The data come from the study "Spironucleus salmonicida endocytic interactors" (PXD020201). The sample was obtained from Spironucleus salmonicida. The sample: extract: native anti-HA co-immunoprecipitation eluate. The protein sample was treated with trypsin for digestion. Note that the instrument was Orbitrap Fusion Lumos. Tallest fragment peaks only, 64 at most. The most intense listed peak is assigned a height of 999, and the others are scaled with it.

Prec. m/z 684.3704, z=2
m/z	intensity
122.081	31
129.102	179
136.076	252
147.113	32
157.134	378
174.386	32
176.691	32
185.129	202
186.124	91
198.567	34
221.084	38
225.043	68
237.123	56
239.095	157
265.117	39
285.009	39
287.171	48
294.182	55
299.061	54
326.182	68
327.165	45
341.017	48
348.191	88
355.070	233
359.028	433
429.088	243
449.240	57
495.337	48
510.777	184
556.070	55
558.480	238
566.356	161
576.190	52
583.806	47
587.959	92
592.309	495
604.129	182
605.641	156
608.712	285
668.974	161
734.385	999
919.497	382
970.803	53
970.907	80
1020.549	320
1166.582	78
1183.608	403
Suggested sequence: AIYTGKPQTNFK 0.99
Modified residues: none
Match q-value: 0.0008
Protein match: Protein phosphatase PP2A regulatory subunit B (SS50377_22097, V6LPV6)
Protein's organism: Spironucleus salmonicida
Precursor neutral mass: 1366.726 Da
Marked peaks:
122.081	31	none
129.102	179	y_1-H2O+
136.076	252	imm Y
147.113	32	y_1+
157.134	378	a_2+
174.386	32	none
176.691	32	none
185.129	202	b_2+
186.124	91	internal-GK
198.567	34	none
221.084	38	none
225.043	68	none
237.123	56	internal-YT-CO
239.095	157	none
265.117	39	internal-YT
285.009	39	none
287.171	48	internal-TGK
294.182	55	y_2+
299.061	54	none
326.182	68	none
327.165	45	internal-PQT
341.017	48	none
348.191	88	b_3+
355.070	233	none
359.028	433	none
429.088	243	none
449.240	57	b_4+
495.337	48	none
510.777	184	y_9++
556.070	55	none
558.480	238	none
566.356	161	none
576.190	52	none
583.806	47	none
587.959	92	none
592.309	495	y_10++
604.129	182	none
605.641	156	none
608.712	285	none
668.974	161	none
734.385	999	y_6+
919.497	382	y_8+
970.803	53	none
970.907	80	none
1020.549	320	y_9+
1166.582	78	y_10-NH3+
1183.608	403	y_10+